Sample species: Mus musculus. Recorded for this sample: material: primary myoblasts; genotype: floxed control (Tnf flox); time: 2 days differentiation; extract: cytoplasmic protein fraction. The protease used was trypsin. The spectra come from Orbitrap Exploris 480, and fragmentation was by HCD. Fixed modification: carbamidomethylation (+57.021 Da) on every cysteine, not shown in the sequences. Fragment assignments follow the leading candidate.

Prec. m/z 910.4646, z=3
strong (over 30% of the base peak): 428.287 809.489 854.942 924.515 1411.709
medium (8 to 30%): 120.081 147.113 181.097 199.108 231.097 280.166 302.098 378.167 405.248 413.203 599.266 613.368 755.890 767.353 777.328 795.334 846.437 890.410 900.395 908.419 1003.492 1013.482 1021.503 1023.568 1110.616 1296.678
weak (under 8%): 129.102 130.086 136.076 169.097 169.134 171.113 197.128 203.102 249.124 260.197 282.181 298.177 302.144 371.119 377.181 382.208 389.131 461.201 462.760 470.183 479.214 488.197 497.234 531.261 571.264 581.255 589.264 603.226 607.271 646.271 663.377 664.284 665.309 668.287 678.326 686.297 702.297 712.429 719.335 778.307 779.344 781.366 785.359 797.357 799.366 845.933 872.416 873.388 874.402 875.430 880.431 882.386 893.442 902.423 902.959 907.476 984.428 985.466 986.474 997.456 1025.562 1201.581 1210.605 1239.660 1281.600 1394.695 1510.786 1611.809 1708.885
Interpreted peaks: 147.113 y1; 260.197 y2; 428.287 y4; 613.368 y6; 712.429 y7; 809.489 y8; 405.248 y8²⁺; 924.515 y9; 462.760 y9²⁺; 1110.616 y11; 1239.660 y12; 1296.678 y13; 1411.709 y14; 1510.786 y15; 755.890 y15²⁺; 1611.809 y16; 1708.885 y17; 854.942 y17²⁺; 231.097 b2; 378.167 b3; 479.214 b4; 607.271 b5; 795.334 b7; 908.419 b8; 1021.503 b9; 129.102 y1-H2O; 130.086 y1-NH3; 845.933 y17-H2O²⁺; 846.437 y17-NH3²⁺; 461.201 b4-H2O; 589.264 b5-H2O; 777.328 b7-H2O; 778.307 b7-NH3; 890.410 b8-H2O; 1003.492 b9-H2O; 203.102 a2; 169.097 internal PA; 169.134 internal PV-CO; 171.113 internal PT-CO; 181.097 internal PT-H2O; 197.128 internal PV; 199.108 internal PT; 249.124 internal FT; 280.166 internal PTV-H2O; 282.181 internal PAL; 298.177 internal PTV; 302.098 internal N(+0.98)GE; 377.181 internal FTQ; 382.208 internal PVGQ; 389.131 internal N(+0.98)GES; 413.203 internal PTVN(+0.98); 599.266 internal PTVN(+0.98)GE; 120.081 Imm-F
Peptide call: TEFTQGMILPTVN(+0.98)GESVDPVGQPALK 0.99
PTMs: deamidation on N13 | Precursor error: +3.3 ppm | Intensity explained: 75% | Protein: Activator of 90 kDa heat shock protein ATPase homolog 1 (Ahsa1, Q8BK64) | Species: Mus musculus